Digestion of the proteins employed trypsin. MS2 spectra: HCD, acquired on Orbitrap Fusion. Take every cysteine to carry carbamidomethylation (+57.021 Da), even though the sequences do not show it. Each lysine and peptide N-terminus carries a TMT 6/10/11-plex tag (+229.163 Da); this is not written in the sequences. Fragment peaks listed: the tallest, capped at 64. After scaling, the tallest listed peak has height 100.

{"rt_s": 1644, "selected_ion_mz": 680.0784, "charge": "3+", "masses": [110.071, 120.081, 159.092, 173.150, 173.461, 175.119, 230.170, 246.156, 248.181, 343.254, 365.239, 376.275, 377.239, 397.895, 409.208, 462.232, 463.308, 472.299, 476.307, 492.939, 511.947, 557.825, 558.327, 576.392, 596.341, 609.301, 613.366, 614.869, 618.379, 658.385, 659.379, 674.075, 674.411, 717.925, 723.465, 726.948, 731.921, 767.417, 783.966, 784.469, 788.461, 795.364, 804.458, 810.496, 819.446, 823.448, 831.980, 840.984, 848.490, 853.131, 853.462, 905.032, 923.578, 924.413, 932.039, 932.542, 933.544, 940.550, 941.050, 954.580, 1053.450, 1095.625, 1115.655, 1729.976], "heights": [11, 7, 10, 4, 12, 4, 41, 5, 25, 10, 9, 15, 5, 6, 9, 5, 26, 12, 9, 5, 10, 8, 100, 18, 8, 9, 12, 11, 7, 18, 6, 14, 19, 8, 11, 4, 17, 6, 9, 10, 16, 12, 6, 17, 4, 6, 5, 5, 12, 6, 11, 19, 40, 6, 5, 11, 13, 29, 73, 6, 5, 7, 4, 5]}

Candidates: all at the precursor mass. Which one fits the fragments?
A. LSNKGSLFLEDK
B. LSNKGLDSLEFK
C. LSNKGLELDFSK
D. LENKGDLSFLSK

LENKGDLSFLSK (D). Match counts for b and y ions: 5 for A, 4 for B, 6 for C and 19 for D.

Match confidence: confident
Fragment annotation: y1 = 376.28, y2 = 463.31, y3 = 576.39, y4 = 723.47, y5 = 810.50, y6 = 923.58, y8 = 1095.63, y9^2 = 726.95, y10^2 = 783.97, y11^2 = 848.49, b1 = 343.25, b2 = 472.30, b6 = 1115.66, b6^2 = 558.33, b7^2 = 614.87, b8^2 = 658.39, b9^2 = 731.92, b10^2 = 788.46, b11^2 = 831.98, p-H2O^3 = 674.08, imm F = 120.08, whole tag = 230.17, p-H2O^3 M+1 = 674.41, y10^2 M+1 = 784.47